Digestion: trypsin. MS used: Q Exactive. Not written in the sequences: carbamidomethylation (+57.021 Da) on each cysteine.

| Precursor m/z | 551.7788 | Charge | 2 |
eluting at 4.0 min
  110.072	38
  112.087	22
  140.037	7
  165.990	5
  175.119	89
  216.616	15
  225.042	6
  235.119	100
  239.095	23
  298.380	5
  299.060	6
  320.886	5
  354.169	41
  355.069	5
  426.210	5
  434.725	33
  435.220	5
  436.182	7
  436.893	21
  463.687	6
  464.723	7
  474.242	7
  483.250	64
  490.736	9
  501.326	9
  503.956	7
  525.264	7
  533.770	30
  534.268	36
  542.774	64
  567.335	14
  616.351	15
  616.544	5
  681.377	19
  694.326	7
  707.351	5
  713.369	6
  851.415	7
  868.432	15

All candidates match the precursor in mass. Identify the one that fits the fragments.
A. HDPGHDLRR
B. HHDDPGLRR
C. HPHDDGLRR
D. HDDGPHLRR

Option C.

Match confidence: 98%
Peaks accounted for:
| m/z | ion |
|---|---|
| 235.119 | b2 |
| 175.119 | y1 |
| 483.250 | y8++ |
| 542.774 | precursor-H2O++ |
| 354.169 | b3-H2O |
| 110.072 | immonium H |
| 434.725 | y7++ |
| 112.087 | immonium R-NH3 |
| 616.351 | y5 |
| 868.432 | y7 |
| 501.326 | y4 |
| 464.723 | b8++ |
| 474.242 | y8-H2O++ |
| 851.415 | y7-NH3 |
| 713.369 | y6-H2O |
| 426.210 | y7-NH3++ |